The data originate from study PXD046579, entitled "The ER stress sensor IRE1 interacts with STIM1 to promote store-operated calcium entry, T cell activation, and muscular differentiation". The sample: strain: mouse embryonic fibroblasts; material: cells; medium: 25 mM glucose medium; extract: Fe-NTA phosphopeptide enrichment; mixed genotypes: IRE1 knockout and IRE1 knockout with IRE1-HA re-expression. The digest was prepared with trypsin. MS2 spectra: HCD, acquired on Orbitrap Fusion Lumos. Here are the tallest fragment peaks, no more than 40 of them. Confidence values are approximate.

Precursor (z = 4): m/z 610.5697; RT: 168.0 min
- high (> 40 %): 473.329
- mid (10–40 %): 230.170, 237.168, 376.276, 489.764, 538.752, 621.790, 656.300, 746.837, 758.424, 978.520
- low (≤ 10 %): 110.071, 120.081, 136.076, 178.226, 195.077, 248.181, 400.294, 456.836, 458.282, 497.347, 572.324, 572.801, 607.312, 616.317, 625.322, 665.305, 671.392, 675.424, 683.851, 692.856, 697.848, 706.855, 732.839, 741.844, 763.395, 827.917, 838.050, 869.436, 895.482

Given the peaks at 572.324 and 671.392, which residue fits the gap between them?
Gap: 99.068 | Match: valine (V) | Residue mass: 99.068

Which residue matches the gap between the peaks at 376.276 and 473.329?
Gap 97.053: proline (P), residue mass 97.053.

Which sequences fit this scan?
(+229.16)-LDNVSHT(+79.97)PSSYIETLPK(+229.16), 0.98

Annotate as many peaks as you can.
immonium H 110.07
immonium Y 136.08
whole tag 230.17
y2++ 237.17
y1 376.28
b2 458.28
y2 473.33
b7-H3PO4++ 489.76
b7++ 538.75
b3 572.32
b9-H2O++ 621.79
b10-H3PO4++ 625.32
b10-H2O++ 665.31
b4 671.39
b11-H3PO4++ 706.86
b11-H2O++ 746.84
b5 758.42
b12-H3PO4++ 763.40
b13-H3PO4++ 827.92
b6 895.48
b7-H3PO4 978.52